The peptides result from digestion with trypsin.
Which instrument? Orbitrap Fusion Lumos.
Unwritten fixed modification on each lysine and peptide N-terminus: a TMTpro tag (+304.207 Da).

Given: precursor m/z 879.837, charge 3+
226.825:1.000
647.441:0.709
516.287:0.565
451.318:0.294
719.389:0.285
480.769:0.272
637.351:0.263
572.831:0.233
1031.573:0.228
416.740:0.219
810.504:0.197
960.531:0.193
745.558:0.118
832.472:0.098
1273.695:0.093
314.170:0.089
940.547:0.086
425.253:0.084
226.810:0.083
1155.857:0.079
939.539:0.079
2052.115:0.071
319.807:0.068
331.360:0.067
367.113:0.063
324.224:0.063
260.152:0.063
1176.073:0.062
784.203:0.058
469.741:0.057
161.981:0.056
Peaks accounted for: {"314.170": "internal ALE", "324.224": "y3 2+", "451.318": "y1", "647.441": "y3", "719.389": "b4", "810.504": "y4", "832.472": "b5", "939.539": "y5", "940.547": "y5 isotope", "960.531": "b6", "1031.573": "b7", "1273.695": "b9"}
Peptide matches:
* EGIDLQALELALQEYPVK: high
Modified residues: only the fixed ones
Calculated mass: 2636.4922 Da
Cleavages seen: 9 of 17
Observed mass: 2636.489 Da
Residues whose order the peaks leave open: E1-D4, L8-E9, L10-Q13, P16-V17